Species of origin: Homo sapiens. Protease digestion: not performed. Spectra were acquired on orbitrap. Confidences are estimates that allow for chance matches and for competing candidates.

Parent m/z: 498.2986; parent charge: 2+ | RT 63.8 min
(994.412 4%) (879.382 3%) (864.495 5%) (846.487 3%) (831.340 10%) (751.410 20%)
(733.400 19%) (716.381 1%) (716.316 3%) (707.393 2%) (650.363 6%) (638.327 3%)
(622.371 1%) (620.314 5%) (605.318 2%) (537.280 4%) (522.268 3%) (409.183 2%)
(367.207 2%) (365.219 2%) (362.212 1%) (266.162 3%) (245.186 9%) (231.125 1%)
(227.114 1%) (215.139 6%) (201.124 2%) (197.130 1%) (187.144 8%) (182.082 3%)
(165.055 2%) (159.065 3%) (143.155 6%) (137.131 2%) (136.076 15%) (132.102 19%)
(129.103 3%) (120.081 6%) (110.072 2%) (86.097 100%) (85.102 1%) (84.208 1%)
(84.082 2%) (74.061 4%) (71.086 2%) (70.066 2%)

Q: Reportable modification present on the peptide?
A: Negative.

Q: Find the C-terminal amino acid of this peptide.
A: Leucine or isoleucine [L/I].

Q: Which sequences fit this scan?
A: KHGDVITII [confident, 99%]

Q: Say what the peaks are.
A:
ion	m/z
imm L/I	86.097
b7+	751.410
b7-H2O+	733.400
y1+	132.102
y2+	245.186
int. IT-CO	187.144
b6+	650.363
int. IT	215.139
b8+	864.495
b5+	537.280
imm T	74.061
b2+	266.162
b8-H2O+	846.487
imm K-NH3	84.082
b7-H2O++	367.207
imm H	110.072
int. HGDV	409.183
int. IT-H2O	197.130
a6+	622.371

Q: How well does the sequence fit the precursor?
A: Theoretical m/z 498.2978; mass error +1.5 ppm.

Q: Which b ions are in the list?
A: b2, b5, b6, b7 and b8.